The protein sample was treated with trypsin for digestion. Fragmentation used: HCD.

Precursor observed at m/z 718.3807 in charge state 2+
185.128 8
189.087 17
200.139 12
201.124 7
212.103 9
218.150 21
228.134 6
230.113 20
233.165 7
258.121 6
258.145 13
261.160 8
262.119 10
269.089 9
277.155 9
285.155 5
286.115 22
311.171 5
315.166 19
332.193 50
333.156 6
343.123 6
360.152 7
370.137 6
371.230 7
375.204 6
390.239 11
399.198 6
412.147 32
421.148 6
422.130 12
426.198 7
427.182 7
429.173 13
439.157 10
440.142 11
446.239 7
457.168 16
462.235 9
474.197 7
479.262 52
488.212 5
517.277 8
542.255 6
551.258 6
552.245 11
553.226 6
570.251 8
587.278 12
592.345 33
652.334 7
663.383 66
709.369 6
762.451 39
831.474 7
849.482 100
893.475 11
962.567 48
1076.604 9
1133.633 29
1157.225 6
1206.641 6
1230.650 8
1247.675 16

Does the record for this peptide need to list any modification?
No, none.

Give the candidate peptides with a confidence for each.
{"STNGNLSVALFNAK": "firm, 99%"}

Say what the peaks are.
y2 218.150; y3 332.193; y4 479.262; y5 592.345; y6 663.383; y7 762.451; y8 849.482; y9 962.567; y10 1076.604; y11 1133.633; y12 1247.675; b2 189.087; b4 360.152; b5 474.197; b6 587.278; y2-H2O 200.139; y2-NH3 201.124; y3-NH3 315.166; y4-NH3 462.235; y8-H2O 831.474; y12-NH3 1230.650; b4-NH3 343.123; b5-NH3 457.168; b6-NH3 570.251; p-H2O++ 709.369; int. AL 185.128; int. NL 228.134; int. LF-CO 233.165; int. SVA 258.145; int. LF 261.160; int. FN 262.119; int. GNL 285.155; int. NGN 286.115; int. FNA 333.156; int. LSVA 371.230; int. LFN 375.204; int. NGNL 399.198; int. ALFN 446.239